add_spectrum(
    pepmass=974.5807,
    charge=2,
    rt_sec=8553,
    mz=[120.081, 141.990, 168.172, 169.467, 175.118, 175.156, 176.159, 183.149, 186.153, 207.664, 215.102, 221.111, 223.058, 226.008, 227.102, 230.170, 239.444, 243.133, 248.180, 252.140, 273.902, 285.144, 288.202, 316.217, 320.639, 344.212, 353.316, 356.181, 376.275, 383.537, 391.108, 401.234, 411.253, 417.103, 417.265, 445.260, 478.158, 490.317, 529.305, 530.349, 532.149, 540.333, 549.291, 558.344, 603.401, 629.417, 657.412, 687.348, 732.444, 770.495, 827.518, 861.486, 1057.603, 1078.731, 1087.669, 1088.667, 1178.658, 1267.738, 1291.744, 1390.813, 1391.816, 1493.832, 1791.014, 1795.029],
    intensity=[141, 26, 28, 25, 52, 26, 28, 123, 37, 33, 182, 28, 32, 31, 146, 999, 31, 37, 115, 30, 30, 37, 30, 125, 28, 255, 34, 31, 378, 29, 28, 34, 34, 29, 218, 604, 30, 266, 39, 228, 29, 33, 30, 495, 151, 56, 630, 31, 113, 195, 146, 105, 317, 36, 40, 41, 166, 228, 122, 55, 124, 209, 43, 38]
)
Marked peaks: y1+ at 376.275; y2+ at 490.317; y3+ at 603.401; y4+ at 732.444; y5+ at 861.486; y8+ at 1178.658; y9+ at 1291.744; y10+ at 1390.813; b1+ at 344.212; b2+ at 445.260; b3+ at 558.344; b4+ at 657.412; b5+ at 770.495; b6+ at 827.518; b8+ at 1087.669; b3-H2O+ at 540.333; a1+ at 316.217; a2+ at 417.265; a3+ at 530.349; a4+ at 629.417; int LE at 243.133; F immonium at 120.081; whole tag at 230.170; b8+ isotope at 1088.667
Top hit: (+229.16)-NTIVLGFLEELNK(+229.16) [secure]
Mods: a TMT 6/10/11-plex tag on the N-terminus and a TMT 6/10/11-plex tag on K13 | Chemical formula: C84[13C]8H152N18[15N]2O25 | Bond coverage: 11 of 12 | Observed mass: 1947.147 Da

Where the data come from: The material is from Drosophila melanogaster. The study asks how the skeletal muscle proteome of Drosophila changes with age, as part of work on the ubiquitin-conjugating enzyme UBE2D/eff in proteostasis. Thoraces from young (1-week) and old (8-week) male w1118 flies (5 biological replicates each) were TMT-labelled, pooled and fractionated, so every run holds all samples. Sample details: run type: fraction series; strain: w1118; material: thorax (skeletal muscle), male; mixed conditions: age 1 week and 8 weeks; fraction: 8. Proteolytic enzyme: trypsin. Fragmentation by HCD; spectra measured on Orbitrap Fusion.